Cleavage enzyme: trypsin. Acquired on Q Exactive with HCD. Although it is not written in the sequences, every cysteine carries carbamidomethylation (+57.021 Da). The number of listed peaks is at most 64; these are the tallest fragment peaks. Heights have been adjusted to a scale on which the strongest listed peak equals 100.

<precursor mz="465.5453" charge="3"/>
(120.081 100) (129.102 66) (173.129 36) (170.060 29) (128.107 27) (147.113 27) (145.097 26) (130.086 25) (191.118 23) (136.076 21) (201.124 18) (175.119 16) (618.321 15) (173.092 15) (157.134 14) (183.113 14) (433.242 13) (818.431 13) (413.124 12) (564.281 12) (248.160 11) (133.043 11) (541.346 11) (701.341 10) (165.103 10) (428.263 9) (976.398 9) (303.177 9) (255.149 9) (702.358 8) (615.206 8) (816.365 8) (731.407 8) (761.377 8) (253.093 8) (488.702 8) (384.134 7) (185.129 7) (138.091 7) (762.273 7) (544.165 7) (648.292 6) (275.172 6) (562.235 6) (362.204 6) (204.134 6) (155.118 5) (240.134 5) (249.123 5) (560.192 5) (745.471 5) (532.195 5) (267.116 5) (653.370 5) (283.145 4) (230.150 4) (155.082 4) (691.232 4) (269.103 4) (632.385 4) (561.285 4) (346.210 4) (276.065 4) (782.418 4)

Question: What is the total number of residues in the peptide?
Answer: The peptide has 12 residues.

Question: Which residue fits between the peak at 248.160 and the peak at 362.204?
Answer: The peaks are 114.044 apart, matching asparagine (N) with residue mass 114.043.

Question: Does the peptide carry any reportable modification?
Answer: No, nothing to report.

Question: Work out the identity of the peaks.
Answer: 120.081 (Imm-F); 129.102 (y1-H2O); 173.129 (a2); 147.113 (y1); 130.086 (y1-NH3); 201.124 (b2); 173.092 (y3-NH3^2); 183.113 (b2-H2O); 433.242 (y4); 413.124 (int CDH); 564.281 (y5); 248.160 (y2); 133.043 (Imm-C(cam)); 701.341 (y6); 976.398 (y8); 816.365 (y7); 488.702 (y8^2); 384.134 (int DHM); 544.165 (int CDHM); 562.235 (y9^2); 362.204 (y3); 560.192 (int FCDH); 230.150 (y2-H2O)

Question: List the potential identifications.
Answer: VTAFCDHMANTK
Match probability: 99%
Probably mixed in: ISLGTNAAGK (2+, m/z 466.26): 204.134 (y2); 275.172 (y3); 346.210 (y4); 618.321 (y7); 731.407 (y8); 818.431 (y9)